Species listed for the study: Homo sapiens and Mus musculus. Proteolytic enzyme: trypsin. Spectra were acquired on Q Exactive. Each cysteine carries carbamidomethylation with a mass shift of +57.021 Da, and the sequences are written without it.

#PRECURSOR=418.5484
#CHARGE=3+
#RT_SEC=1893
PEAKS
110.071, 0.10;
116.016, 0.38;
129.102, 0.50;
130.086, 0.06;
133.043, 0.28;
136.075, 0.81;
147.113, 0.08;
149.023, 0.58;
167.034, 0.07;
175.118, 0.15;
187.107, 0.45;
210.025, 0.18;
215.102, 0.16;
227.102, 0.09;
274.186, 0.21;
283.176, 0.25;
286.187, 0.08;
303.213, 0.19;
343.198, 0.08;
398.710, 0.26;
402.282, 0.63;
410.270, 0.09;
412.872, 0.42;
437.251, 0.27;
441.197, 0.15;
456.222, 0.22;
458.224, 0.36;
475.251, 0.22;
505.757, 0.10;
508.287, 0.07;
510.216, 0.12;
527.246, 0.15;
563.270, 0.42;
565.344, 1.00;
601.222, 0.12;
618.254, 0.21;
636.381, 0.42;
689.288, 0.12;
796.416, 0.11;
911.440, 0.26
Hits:
- KDVDCAYVRK | 0.99
Modifications: only the fixed ones
Molecular formula: C53H88N16O17S
Calculated mass: 1252.6234 Da
Explained intensity: 75%
Bonds covered: 9 of 9
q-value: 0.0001
Ions assigned: 565.344 -> y4, 136.075 -> imm Y, 402.282 -> y3, 129.102 -> y1-H2O, 187.107 -> int DV-CO, 636.381 -> y5, 563.270 -> y9++, 412.872 -> prec-NH3+++, 458.224 -> b4, 133.043 -> imm C(cam), 398.710 -> y6++, 911.440 -> y7, 283.176 -> y4++, 456.222 -> y7++, 618.254 -> b5, 303.213 -> y2, 215.102 -> int DV, 441.197 -> b4-NH3, 689.288 -> b6, 601.222 -> b5-NH3, 796.416 -> y6, 505.757 -> y8++, 227.102 -> b2-NH3, 286.187 -> y2-NH3, 147.113 -> y1, 343.198 -> b3, 130.086 -> y1-NH3